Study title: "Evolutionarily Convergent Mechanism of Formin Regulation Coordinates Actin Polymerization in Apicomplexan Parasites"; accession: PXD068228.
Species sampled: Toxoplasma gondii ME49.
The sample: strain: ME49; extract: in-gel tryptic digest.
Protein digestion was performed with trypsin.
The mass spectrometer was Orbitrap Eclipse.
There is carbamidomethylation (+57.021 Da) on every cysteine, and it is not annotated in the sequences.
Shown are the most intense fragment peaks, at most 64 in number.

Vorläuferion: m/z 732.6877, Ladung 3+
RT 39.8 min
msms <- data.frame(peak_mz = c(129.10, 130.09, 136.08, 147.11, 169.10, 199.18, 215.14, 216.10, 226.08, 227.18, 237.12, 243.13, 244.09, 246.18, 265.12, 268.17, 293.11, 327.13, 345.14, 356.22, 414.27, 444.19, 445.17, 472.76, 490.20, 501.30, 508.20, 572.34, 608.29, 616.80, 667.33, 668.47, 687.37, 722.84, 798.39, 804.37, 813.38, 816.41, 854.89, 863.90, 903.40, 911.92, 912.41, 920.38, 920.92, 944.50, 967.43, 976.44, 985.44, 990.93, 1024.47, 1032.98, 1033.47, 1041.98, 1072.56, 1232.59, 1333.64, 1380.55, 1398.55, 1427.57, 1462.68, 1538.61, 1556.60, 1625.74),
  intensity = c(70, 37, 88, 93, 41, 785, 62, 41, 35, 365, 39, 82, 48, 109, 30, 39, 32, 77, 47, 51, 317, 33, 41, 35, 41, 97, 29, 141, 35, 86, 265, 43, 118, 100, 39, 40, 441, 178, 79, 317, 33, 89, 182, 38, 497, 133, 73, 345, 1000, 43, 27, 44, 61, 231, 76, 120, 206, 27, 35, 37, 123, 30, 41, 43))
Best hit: LLENTYETCQKEDASPAVK (confidence 99%)
Modified residues: only the fixed ones | Elemental formula: C93H150N24O35S | Theoretical neutral mass: 2195.0416 Da | Precursor error: -0.2 ppm | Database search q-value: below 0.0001 | Organism: Toxoplasma gondii | Residues whose order the peaks leave open: P16-A17
Ion assignments: 129.10 [y1-H2O] | 130.09 [y1-NH3] | 136.08 [imm(Y)] | 147.11 [y1] | 169.10 [internal PA] | 199.18 [a2] | 215.14 [internal LE-CO] | 216.10 [internal NT] | 226.08 [internal EN-H2O] | 227.18 [b2] | 237.12 [internal TY-CO] | 243.13 [internal LE] | 244.09 [internal EN] | 246.18 [y2] | 265.12 [internal TY] | 268.17 [internal PAV] | 293.11 [internal YE] | 327.13 [internal ENT-H2O] | 345.14 [internal ENT] | 356.22 [b3] | 414.27 [y4] | 472.76 [y9++] | 501.30 [y5] | 508.20 [internal ENTY] | 572.34 [y6] | 608.29 [y11-NH3++] | 616.80 [y11++] | 667.33 [y12++] | 687.37 [y7] | 722.84 [y13-H2O++] | 804.37 [y14-H2O++] | 813.38 [y14++] | 816.41 [y8] | 854.89 [y15-H2O++] | 863.90 [y15++] | 911.92 [y16-H2O++] | 912.41 [y16-NH3++] | 920.92 [y16++] | 944.50 [y9] | 967.43 [b17-NH3++] | 976.44 [y17-H2O++] | 985.44 [y17++] | 1032.98 [y18-H2O++] | 1033.47 [y18-NH3++] | 1041.98 [y18++] | 1072.56 [y10] | 1232.59 [y11] | 1333.64 [y12] | 1462.68 [y13] | 1625.74 [y14]